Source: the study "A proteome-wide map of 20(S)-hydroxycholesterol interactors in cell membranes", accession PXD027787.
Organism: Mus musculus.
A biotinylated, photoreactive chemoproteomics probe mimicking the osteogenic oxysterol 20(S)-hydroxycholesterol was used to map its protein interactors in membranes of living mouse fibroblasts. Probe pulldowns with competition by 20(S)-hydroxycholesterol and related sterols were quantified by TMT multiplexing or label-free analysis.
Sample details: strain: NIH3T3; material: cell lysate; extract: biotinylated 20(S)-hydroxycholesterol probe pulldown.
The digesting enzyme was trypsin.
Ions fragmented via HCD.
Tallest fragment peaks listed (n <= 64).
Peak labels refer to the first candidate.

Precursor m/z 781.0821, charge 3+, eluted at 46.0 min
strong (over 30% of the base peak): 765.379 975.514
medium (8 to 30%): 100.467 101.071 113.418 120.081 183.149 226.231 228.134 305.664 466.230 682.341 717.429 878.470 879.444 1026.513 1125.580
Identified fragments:
466.230  y4
765.379  y7 +GLE
878.470  y8 +I
975.514  y9 +P
879.444  b8
1026.513  b9 +F
1125.580  b10 +V
228.134  internal LN
101.071  imm(Q)
120.081  imm(F)
Best candidate: (+43.01)-SKLNHNAAFVQIPIGLEGDFK, probability 0.35